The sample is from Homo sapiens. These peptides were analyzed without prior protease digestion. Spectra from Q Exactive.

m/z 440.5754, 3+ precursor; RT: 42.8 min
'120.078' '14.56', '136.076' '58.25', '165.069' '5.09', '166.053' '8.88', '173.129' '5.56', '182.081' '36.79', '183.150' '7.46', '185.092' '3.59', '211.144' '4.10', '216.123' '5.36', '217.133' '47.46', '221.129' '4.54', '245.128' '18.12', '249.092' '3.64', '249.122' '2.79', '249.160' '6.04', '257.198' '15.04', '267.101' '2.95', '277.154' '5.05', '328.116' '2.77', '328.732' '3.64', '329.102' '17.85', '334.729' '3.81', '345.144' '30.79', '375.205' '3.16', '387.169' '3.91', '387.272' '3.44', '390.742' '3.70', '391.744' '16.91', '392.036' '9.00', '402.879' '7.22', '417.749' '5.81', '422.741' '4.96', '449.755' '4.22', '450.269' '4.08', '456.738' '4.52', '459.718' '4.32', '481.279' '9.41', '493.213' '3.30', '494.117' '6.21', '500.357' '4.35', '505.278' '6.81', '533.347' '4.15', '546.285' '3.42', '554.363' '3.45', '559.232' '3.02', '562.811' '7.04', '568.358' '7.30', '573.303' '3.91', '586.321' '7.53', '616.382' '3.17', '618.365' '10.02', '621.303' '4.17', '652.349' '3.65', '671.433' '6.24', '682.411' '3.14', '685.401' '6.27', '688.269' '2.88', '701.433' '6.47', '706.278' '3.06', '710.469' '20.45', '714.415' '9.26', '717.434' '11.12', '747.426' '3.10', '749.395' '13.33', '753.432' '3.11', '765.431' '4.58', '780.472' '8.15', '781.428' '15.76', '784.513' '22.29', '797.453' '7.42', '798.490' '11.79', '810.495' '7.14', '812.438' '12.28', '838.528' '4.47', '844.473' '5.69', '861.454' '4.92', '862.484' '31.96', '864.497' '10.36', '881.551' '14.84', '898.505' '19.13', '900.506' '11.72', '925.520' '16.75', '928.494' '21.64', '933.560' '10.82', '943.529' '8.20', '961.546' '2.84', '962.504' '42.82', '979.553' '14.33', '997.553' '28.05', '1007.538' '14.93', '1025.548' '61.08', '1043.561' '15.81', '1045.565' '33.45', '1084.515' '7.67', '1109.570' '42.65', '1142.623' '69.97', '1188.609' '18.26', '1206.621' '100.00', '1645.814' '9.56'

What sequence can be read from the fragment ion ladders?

The precursor has m/z 440.5754 and charge 3+, which gives a neutral mass of 1318.704 Da.

From the C-terminus, the y series, with water plus one proton (19.018) as its origin:
y1 182.081: +163.063 = Y
y2 345.144: +163.063 = Y
y4 586.321: +241.177 = a gap that could be K + L/I
y5 714.415: +128.094 = K
y6 861.454: +147.039 = M(+15.99)
y7 962.504: +101.050 = T
y8 1109.570: +147.066 = F
y9 1206.621: +97.051 = P
Gap between the last y ion and the whole peptide (MH+): 113.09 = L/I

The b series is read from the N-terminus and starts from a proton (1.007):
b2 211.144: +210.137 = a gap that could be L/I + P
b ion 862.484: +651.340 = residues not identified by this step
How far from the last b ion to MH+ minus water? 439.22 = residues not identified by this step

Joining the ladders at b 862.484 and y 586.321: 128.09 = K
Joining the ladders at b 862.484 and y 345.144: 113.09 = L/I

The match is LPFTM[+15.9949]KKIYY (calculated mass 1318.700 Da). Telling L from I takes more than these masses.

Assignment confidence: secure
Peak labels: 136.08 = imm(Y) | 182.08 = y(1) | 183.15 = a(2) | 211.14 = b(2) | 345.14 = y(2) | 402.88 = y(9)³⁺ | 422.74 = b(7)-H2O²⁺ | 493.21 = int. PFTM[+15.9949] | 505.28 = int. TM[+15.9949]KK | 533.35 = int. KKIY | 546.29 = y(8)-H2O²⁺ | 586.32 = y(4) | 621.30 = int. PFTM[+15.9949]K | 714.42 = y(5) | 797.45 = y(6)-CH4SO | 798.49 = b(7)-CH4SO | 844.47 = b(7)-H2O | 861.45 = y(6) | 862.48 = b(7) | 898.51 = y(7)-CH4SO | 962.50 = y(7) | 1045.57 = y(8)-CH4SO | 1109.57 = y(8) | 1142.62 = y(9)-CH4SO | 1188.61 = y(9)-H2O | 1206.62 = y(9)